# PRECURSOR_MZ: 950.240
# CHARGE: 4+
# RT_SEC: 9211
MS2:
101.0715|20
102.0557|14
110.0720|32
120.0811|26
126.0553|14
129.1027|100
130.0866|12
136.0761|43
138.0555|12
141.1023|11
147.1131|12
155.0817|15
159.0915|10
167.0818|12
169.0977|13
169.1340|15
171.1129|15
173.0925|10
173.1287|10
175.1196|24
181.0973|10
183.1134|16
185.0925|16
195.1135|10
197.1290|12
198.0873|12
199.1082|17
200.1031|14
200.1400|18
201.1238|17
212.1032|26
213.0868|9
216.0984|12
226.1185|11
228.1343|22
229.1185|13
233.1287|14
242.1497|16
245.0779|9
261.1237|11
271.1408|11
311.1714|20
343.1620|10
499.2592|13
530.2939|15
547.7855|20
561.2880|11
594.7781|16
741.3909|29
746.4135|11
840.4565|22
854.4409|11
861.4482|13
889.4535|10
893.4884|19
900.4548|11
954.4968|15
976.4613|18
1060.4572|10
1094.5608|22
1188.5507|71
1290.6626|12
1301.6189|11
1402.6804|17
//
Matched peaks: 147.1131 [y1]; 746.4135 [y6]; 861.4482 [y7]; 976.4613 [y8]; 1188.5507 [y10]; 594.7781 [y10^2]; 1301.6189 [y11]; 1402.6804 [y12]; 530.2939 [b5]; 741.3909 [b7]; 840.4565 [b8]; 954.4968 [b9]; 129.1027 [y1-18]; 130.0866 [y1-17]; 198.0873 [internal-ASG-18]; 216.0984 [internal-ASG]; 311.1714 [internal-PNV]; 343.1620 [internal-DLN]; 101.0715 [Q immonium]; 102.0557 [E immonium]
Top hit: KINSSPNVNTTASGVEDLNIIQVTIPDDDNERLSK picked at isotope +1
Estimated probability: 0.85
Molecular formula: C159H266N46O61 | Cleavages seen: 11 of 34 | Stretches of unproven order: K1-S5, P6-N7, T10-V23, P26-D27, N30-S34

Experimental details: Taxonomy: Homo sapiens. The digestion used trypsin. The fragmentation method was HCD.